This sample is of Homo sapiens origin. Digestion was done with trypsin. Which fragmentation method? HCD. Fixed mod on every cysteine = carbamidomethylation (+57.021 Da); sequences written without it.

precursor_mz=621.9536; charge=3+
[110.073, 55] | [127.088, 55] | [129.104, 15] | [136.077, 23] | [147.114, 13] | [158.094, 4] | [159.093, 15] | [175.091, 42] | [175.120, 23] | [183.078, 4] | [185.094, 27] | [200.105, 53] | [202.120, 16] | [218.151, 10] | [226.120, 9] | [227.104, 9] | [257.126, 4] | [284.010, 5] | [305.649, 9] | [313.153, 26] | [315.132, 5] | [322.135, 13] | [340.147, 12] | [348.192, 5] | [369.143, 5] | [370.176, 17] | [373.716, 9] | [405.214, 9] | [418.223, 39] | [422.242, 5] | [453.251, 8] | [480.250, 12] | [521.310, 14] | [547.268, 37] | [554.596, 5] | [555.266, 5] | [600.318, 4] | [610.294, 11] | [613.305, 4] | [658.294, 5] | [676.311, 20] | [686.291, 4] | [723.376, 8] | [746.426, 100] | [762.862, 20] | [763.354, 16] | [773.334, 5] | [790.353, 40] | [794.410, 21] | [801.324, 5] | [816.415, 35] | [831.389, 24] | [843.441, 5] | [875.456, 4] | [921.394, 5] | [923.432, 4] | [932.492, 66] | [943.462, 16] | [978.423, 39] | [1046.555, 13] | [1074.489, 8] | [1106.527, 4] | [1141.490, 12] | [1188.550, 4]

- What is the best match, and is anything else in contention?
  {"AMHNRLYGMNEEGWR": "confident, 99%"}

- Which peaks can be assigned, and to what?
  110.073 imm(H)
136.077 imm(Y)
158.094 y1-NH3
159.093 imm(W)
175.091 a2
175.120 y1
305.649 b5^2+
322.135 b3-H2O
340.147 b3
418.223 y3
547.268 y4
554.596 y13^3+
610.294 b5
658.294 y5-H2O
676.311 y5
723.376 b6
762.862 y12^2+
773.334 y6-NH3
790.353 y6
831.389 y13^2+
921.394 y7
943.462 b8
978.423 y8
1141.490 y9
1188.550 b10